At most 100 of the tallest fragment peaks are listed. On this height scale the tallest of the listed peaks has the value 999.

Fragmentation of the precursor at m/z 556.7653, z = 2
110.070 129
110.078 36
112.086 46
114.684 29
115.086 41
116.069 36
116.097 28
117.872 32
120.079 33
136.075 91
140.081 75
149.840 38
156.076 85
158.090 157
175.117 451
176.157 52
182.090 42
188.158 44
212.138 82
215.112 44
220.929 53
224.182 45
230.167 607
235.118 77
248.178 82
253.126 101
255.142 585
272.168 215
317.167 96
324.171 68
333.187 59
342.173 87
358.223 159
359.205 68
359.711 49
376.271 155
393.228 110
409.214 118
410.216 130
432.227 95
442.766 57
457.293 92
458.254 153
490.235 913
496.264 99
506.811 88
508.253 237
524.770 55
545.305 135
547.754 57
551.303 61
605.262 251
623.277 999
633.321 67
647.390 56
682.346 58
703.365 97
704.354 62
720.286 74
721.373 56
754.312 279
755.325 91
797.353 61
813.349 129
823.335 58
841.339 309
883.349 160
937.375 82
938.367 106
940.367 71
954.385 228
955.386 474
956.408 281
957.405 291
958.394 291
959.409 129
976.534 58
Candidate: (+229.16)-YDDMSPR
ID confidence: 0.99
Modifications: a TMT 6/10/11-plex tag on the N-terminus; Molecular formula: C44[13C]4H74N11[15N]O16S; Explained intensity: 50%; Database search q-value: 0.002; Observed mass: 1111.516 Da; Residues the ladder does not order: none
Matched peaks: 112.086: imm(R-NH3), 136.075: imm(Y), 158.090: y1-NH3, 175.117: y1, 230.167: intact tag, 255.142: y2-NH3, 272.168: y2, 342.173: y3-NH3, 393.228: b1, 490.235: y4, 508.253: b2, 547.754: p-H2O++, 605.262: y5, 623.277: b3, 720.286: y6, 754.312: b4, 813.349: a5, 823.335: b5-H2O, 841.339: b5

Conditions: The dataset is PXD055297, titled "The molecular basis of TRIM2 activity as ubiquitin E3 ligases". The study's record names Homo sapiens and Mus musculus. Experimental condition: method: TMT isobaric labelling, high pH reversed-phase fractionation, nanoLC-MS/MS DDA; fraction: fraction 7. The sample was digested using trypsin. Fragment ions were generated by HCD.